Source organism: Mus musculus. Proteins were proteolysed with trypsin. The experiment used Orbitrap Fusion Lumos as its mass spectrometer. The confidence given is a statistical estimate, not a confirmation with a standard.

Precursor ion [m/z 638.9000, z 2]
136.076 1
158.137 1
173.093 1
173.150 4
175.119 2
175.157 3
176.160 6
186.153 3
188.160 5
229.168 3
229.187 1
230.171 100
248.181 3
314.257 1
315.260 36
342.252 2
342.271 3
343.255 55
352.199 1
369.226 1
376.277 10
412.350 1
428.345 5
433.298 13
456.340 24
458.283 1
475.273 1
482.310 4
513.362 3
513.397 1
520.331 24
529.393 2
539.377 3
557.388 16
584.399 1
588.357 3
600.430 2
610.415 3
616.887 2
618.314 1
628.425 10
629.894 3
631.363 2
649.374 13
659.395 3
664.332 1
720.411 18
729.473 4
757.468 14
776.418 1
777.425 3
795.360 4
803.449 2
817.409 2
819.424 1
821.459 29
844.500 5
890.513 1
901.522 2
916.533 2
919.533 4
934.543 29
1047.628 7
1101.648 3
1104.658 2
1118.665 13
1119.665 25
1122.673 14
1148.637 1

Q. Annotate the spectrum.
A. y1 +K[TMT6plex] = 376.277, y2 +G = 433.298, y3 +S = 520.331, y4 +E = 649.374, y5 +A = 720.411, y6 +T = 821.459, y7 +I = 934.543, b1 +[TMT6plex]-I = 343.255, b2 +I = 456.340, b3 +T = 557.388, b4 +A = 628.425, b5 +E = 757.468, b6 +S = 844.500, b7 +G = 901.522, y4-H2O = 631.363, y5-NH3++ = 352.199, y6-H2O = 803.449, y7-H2O = 916.533, b3-H2O = 539.377, b4-H2O = 610.415, a1 = 315.260, a2 = 428.345, a3 = 529.393, a4 = 600.430, a5 = 729.473, precursor-H2O++ = 629.894, internal TA = 173.093, cleaved tag = 230.171

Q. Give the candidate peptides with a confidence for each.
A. [TMT6plex]-IITAESGK[TMT6plex]
Posterior probability: 0.99
Lower-ranked matches: nothing close

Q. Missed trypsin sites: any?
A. None present.

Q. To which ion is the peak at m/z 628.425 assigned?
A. Ion: b4. m/z: 628.425. Corresponds to the first 4 residues (IITA), charge 1+.

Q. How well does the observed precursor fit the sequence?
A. Using the theoretical m/z of 638.8975, one obtains an error of +4.0 ppm.

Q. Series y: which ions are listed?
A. y1, y2, y3, y4, y5, y6 and y7.